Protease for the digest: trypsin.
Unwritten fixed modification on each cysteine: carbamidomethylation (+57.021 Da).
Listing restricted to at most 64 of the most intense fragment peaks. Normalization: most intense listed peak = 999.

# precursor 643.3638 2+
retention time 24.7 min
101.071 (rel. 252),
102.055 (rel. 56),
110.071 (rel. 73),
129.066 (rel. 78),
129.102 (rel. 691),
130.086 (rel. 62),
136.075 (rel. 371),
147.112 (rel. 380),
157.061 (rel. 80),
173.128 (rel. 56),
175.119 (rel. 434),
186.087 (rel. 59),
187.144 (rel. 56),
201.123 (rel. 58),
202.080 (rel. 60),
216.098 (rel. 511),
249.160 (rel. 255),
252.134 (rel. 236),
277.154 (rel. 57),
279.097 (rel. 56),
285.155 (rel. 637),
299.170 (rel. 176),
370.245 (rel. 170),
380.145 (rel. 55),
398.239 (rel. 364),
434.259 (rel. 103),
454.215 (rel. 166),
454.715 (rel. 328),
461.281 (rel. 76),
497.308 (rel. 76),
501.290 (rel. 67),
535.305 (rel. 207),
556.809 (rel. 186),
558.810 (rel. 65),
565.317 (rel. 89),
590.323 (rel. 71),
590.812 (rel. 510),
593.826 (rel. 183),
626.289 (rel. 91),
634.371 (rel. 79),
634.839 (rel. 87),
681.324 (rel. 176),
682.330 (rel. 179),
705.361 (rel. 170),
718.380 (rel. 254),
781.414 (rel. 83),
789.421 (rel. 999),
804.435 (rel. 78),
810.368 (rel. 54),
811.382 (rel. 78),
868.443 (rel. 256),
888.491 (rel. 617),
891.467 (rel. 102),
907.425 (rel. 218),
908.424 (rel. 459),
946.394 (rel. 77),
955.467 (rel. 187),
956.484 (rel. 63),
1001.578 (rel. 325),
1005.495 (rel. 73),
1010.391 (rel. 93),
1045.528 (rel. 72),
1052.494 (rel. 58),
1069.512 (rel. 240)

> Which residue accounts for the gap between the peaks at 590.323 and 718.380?
The distance between the peaks is 128.057, which fits the residue mass of glutamine (Q), 128.059.

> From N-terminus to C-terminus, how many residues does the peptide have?
Length: 12 residues.

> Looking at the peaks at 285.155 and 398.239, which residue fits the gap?
The gap equals 113.084 and corresponds to leucine or isoleucine (L/I), which has a residue mass of 113.084.

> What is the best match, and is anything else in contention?
VGQLVAQEASKR [near certain, 99%]

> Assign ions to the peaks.
101.071: Q immonium
102.055: E immonium
129.102: a2
175.119: y1
186.087: GQ internal
285.155: b3
299.170: GQL internal
370.245: a4
398.239: b4
461.281: y4
497.308: b5
501.290: y9(2+)
556.809: y10-NH3(2+)
565.317: y10(2+)
590.323: y5
593.826: y11(2+)
718.380: y6
789.421: y7
888.491: y8
1001.578: y9

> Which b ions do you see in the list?
b3, b4 and b5.

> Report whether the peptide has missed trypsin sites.
1 (after K11).

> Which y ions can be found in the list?
y1, y4, y5, y6, y7, y8, y9, y10 and y11.